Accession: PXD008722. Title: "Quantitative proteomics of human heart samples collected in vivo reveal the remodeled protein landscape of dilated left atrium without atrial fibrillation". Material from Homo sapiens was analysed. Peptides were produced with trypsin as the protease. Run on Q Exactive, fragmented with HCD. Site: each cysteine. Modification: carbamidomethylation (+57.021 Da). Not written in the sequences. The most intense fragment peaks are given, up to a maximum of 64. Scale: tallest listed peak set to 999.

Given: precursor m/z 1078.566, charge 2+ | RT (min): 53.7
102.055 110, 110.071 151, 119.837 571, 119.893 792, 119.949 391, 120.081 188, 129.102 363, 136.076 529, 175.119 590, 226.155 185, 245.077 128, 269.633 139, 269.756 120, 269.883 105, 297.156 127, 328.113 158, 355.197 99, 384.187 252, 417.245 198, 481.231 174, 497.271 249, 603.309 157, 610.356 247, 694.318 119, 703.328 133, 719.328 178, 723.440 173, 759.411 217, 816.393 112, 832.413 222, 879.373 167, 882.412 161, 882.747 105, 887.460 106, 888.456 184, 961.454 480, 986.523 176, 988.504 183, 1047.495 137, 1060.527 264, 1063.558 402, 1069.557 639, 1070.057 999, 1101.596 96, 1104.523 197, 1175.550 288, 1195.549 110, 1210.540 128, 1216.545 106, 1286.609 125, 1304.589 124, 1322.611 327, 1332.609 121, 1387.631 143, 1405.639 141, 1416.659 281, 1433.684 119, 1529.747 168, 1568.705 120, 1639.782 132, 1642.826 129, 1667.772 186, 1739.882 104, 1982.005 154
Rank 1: SPAQILISLESEERGELER, almost certain
Modified residues: none; Monoisotopic mass: 2155.1121 Da; Intensity explained: 39%; Backbone bonds with an ion: 11 of 18; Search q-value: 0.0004; Order taken from the database: S1-P2, A3-Q4, S8-E10, S11-E12, G15-E16, L17-E18
Fragment ions:
102.055 110 [Imm-E], 110.071 151 [none], 119.837 571 [none], 119.893 792 [none], 119.949 391 [none], 120.081 188 [none], 129.102 363 [none], 136.076 529 [none], 175.119 590 [y1], 226.155 185 [none], 245.077 128 [none], 269.633 139 [none], 269.756 120 [none], 269.883 105 [none], 297.156 127 [int. PAQ], 328.113 158 [none], 355.197 99 [none], 384.187 252 [b4], 417.245 198 [y3], 481.231 174 [none], 497.271 249 [b5], 603.309 157 [y5], 610.356 247 [b6], 694.318 119 [none], 703.328 133 [none], 719.328 178 [none], 723.440 173 [b7], 759.411 217 [y6], 816.393 112 [none], 832.413 222 [none], 879.373 167 [none], 882.412 161 [none], 882.747 105 [none], 887.460 106 [none], 888.456 184 [y7], 961.454 480 [none], 986.523 176 [y17^2+], 988.504 183 [none], 1047.495 137 [none], 1060.527 264 [none], 1063.558 402 [none], 1069.557 639 [precursor-H2O^2+], 1070.057 999 [precursor-NH3^2+], 1101.596 96 [none], 1104.523 197 [y9], 1175.550 288 [none], 1195.549 110 [none], 1210.540 128 [none], 1216.545 106 [y10-NH3], 1286.609 125 [none], 1304.589 124 [none], 1322.611 327 [none], 1332.609 121 [none], 1387.631 143 [none], 1405.639 141 [none], 1416.659 281 [y12-NH3], 1433.684 119 [y12], 1529.747 168 [y13-NH3], 1568.705 120 [none], 1639.782 132 [none], 1642.826 129 [y14-NH3], 1667.772 186 [none], 1739.882 104 [b16], 1982.005 154 [b18]